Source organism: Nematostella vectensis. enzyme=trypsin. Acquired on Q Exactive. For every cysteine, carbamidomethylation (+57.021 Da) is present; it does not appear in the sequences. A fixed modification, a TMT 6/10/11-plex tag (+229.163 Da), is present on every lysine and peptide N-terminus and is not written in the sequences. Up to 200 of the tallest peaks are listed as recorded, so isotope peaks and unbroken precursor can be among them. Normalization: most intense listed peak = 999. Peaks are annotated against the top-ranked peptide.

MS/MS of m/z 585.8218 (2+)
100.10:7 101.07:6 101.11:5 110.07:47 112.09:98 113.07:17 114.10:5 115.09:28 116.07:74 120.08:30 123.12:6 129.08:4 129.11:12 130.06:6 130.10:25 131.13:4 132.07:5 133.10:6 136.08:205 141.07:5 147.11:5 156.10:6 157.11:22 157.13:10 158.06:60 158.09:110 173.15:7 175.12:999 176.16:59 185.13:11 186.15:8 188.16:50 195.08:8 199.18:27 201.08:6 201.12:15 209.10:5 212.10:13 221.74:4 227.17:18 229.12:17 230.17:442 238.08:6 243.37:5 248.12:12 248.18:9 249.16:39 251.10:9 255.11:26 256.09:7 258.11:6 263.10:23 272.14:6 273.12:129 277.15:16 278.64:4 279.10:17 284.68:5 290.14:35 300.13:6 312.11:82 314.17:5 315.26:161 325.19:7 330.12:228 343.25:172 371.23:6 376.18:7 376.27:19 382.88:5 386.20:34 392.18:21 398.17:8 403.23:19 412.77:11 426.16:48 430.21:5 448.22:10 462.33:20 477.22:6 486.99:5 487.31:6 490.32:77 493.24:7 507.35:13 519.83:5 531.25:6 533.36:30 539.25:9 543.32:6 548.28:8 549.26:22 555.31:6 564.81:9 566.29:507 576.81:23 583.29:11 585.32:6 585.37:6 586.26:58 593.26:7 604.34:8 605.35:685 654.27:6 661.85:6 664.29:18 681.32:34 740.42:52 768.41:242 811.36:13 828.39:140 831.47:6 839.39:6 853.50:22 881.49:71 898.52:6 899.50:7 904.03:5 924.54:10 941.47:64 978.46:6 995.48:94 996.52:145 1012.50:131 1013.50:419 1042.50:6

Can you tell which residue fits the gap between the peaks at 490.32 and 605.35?
Subtraction gives 115.03, which matches the residue mass of aspartate (D) (115.03).

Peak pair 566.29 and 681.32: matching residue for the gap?
gap=115.03; residue=aspartate (D); residue mass=115.03

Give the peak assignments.
175.12	y1
290.14	y2
403.23	y3
566.29	y4
681.32	y5
828.39	y6
343.25	b1
490.32	b2
605.35	b3
768.41	b4
881.49	b5
996.52	b6
157.11	y1-H2O
158.09	y1-NH3
272.14	y2-H2O
273.12	y2-NH3
386.20	y3-NH3
548.28	y4-H2O
549.26	y4-NH3
664.29	y5-NH3
811.36	y6-NH3
315.26	a1
462.33	a2
740.42	a4
853.50	a5
576.81	parent-H2O²⁺
201.12	internal LD-CO
229.12	internal LD
249.16	internal YL-CO
251.10	internal DY-CO
263.10	internal FD
277.15	internal YL
279.10	internal DY
392.18	internal DYL
426.16	internal FDY
539.25	internal FDYL
112.09	R-NH3 immonium
120.08	F immonium
129.11	R immonium
136.08	Y immonium
230.17	intact tag

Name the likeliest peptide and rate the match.
IFDYLDR 0.99

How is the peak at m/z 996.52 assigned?
m/z 996.52 is due to b6, that is, the first 6 residues (IFDYLD), charge 1+.